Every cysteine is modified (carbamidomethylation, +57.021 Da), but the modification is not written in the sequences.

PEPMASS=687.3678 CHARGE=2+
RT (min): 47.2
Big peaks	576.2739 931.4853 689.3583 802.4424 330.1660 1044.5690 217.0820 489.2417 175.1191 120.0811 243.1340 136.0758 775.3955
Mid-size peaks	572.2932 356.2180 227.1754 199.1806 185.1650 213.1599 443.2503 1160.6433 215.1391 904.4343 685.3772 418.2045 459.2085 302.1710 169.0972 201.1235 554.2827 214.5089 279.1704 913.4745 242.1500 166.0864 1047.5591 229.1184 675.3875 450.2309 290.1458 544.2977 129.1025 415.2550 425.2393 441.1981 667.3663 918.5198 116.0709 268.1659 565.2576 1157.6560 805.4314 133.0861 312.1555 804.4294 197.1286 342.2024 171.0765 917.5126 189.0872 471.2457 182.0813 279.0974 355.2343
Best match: TDILELLSAQDR
Match confidence: near certain
Competing matches: none found
Molecular formula: C58H100N16O22
Theoretical neutral mass: 1372.7198 Da
Explained intensity: 73%
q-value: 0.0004
Measured neutral mass: 1372.721 Da
Fragment matches: 175.1191: y1, 189.0872: a2, 199.1806: internal-IL-CO, 201.1235: internal-LS, 215.1391: internal-LE-CO, 217.0820: b2, 227.1754: internal-IL, 229.1184: internal-DI, 243.1340: internal-LE, 290.1458: y2, 302.1710: a3, 312.1555: b3-H2O, 330.1660: b3, 342.2024: internal-DIL, 356.2180: internal-ILE, 415.2550: a4, 418.2045: y3, 425.2393: b4-H2O, 443.2503: b4, 471.2457: internal-DILE, 489.2417: y4, 544.2977: a5, 554.2827: b5-H2O, 572.2932: b5, 576.2739: y5, 667.3663: b6-H2O, 685.3772: b6, 689.3583: y6, 802.4424: y7, 913.4745: y8-H2O, 931.4853: y8, 1044.5690: y9, 1157.6560: y10

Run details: The material is from Legionella pneumophila. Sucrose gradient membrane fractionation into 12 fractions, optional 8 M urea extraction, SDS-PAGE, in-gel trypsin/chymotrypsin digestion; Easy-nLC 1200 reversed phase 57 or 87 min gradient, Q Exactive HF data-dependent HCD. The proteins underwent trypsin digestion. Spectra were acquired by HCD fragmentation.